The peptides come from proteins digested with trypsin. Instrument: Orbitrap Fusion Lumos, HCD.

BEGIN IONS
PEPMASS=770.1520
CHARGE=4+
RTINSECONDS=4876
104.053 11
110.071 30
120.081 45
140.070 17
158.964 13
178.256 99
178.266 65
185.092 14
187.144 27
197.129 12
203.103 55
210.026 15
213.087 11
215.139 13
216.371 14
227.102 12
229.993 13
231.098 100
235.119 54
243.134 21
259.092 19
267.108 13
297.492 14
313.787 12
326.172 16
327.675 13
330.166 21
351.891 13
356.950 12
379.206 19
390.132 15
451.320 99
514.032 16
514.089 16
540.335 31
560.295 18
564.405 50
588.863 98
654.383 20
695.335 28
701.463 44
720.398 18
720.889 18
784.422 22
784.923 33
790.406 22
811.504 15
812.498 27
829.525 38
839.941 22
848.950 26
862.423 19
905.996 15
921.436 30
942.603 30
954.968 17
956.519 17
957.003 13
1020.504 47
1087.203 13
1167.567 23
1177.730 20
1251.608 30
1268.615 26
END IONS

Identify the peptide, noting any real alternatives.
TEVVEHPEVFTIEEMMPHIQHLK[+304.2071] - 99%

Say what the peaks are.
231.098 (b2+), 451.320 (y1+), 588.863 (y7++), 203.103 (a2+), 235.119 (internal HP), 564.405 (y2+), 1020.504 (b9+), 120.081 (immonium F), 701.463 (y3+), 829.525 (y4+), 784.923 (y10++ isotope), 540.335 (y6++), 942.603 (y5+), 110.071 (immonium H), 921.436 (b8+), 695.335 (b6+), 812.498 (y4-NH3+), 187.144 (internal TI-CO), 848.950 (y11++), 1268.615 (b11+), 1167.567 (b10+), 839.941 (y11-H2O++), 784.422 (y10++), 330.166 (b3+), 243.134 (internal IE), 654.383 (y8++), 259.092 (internal EE), 326.172 (internal PEV), 390.132 (internal EEM), 267.108 (internal EH), 215.139 (internal TI), 227.102 (internal PE), 197.129 (internal TI-H2O), 104.053 (immonium M), 213.087 (b2-H2O+)

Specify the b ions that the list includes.
b2, b3, b6, b8, b9, b10 and b11.